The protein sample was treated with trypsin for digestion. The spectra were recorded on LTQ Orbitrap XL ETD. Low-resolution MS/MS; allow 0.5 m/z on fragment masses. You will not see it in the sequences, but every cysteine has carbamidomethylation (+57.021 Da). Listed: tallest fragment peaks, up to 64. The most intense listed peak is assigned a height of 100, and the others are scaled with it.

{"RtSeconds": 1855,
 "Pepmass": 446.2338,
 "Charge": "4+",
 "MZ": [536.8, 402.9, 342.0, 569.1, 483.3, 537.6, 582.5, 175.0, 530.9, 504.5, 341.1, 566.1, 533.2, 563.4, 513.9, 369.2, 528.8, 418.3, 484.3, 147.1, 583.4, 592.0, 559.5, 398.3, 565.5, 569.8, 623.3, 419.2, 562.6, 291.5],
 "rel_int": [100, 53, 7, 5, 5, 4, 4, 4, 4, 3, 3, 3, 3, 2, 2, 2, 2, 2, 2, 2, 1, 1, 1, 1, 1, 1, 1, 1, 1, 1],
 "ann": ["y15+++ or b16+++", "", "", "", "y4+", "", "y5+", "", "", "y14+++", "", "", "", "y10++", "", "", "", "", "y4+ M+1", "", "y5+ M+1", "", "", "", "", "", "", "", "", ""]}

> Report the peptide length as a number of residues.
17 residues long.

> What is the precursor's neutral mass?
Computed: 1780.906 Da. Method: (m/z − 1.00728) × 4.

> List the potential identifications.
1. SSPSVAKDDTLVVNGHR: 99%

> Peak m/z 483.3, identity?
mz=483.3; ion=y4+; description=the last 4 residues (NGHR), charge 1+